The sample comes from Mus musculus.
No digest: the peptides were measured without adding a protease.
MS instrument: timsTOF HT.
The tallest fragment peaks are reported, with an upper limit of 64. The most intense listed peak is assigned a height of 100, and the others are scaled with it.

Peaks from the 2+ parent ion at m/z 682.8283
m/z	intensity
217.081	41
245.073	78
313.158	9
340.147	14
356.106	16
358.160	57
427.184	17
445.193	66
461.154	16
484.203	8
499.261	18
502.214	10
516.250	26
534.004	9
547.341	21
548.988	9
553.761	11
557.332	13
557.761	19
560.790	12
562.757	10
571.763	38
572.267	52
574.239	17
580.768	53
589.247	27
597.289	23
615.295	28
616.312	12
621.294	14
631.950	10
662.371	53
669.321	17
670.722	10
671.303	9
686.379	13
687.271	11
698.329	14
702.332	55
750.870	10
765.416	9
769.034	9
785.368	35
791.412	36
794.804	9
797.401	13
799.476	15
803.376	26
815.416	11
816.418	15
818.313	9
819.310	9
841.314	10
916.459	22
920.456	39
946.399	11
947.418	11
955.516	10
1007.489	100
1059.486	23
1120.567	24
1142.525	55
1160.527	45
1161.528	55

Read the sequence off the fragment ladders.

The 2+ precursor at m/z 682.8283 corresponds to a neutral mass of 1363.642 Da.

Here is the y series, read from the C-terminus and starting from water plus a proton (19.018):
y 547.341: +528.323 = a stretch of undetermined residues
y 662.371: +115.030 = D
y 791.412: +129.041 = E
y 920.456: +129.044 = E
y 1007.489: +87.033 = S
y 1120.567: +113.078 = L/I
MH+ minus the last y ion: 244.08 = possibly D + E, or M(+15.99) + P (order not shown)

From the N-terminus, the b series, with one proton (1.007) as its origin:
b2 245.073: +244.066 = possibly D + E (order not shown)
b3 358.160: +113.087 = L/I
b4 445.193: +87.033 = S
b5 574.239: +129.046 = E
b 946.399: +372.160 = a gap consistent with W + W
b 1059.486: +113.087 = L/I
b 1160.527: +101.041 = T
Remainder from the last b ion to MH+ minus water: 186.11 = possibly S + V (order not shown)

From b 946.399, y 547.341 and the neutral mass: 128.08 = K

These steps get as far as {244.066}LSEEDKLT{186.11}, leaving the gaps open. Any L could be I.

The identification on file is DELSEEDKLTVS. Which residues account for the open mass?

DE accounts for the 244.066 gap (calc. 244.070).
VS accounts for the 186.11 gap (calc. 186.100).
Its calculated mass is 1363.635 Da, and the precursor gives 1363.642.

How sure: almost certain, 99%
Ions assigned: 217.081 -> a_2, 245.073 -> b_2, 340.147 -> b_3-18, 358.160 -> b_3, 427.184 -> b_4-18, 445.193 -> b_4, 461.154 -> int(SEED), 502.214 -> int(EEDK), 547.341 -> y_5, 560.790 -> y_10^2, 571.763 -> b_10-18^2, 572.267 -> b_10-18^2 M+1, 574.239 -> b_5, 580.768 -> b_10^2, 616.312 -> y_11-18^2, 621.294 -> b_11-18^2, 662.371 -> y_6, 791.412 -> y_7, 920.456 -> y_8, 946.399 -> b_8, 1007.489 -> y_9, 1059.486 -> b_9, 1120.567 -> y_10, 1142.525 -> b_10-18, 1160.527 -> b_10, 1161.528 -> b_10 M+1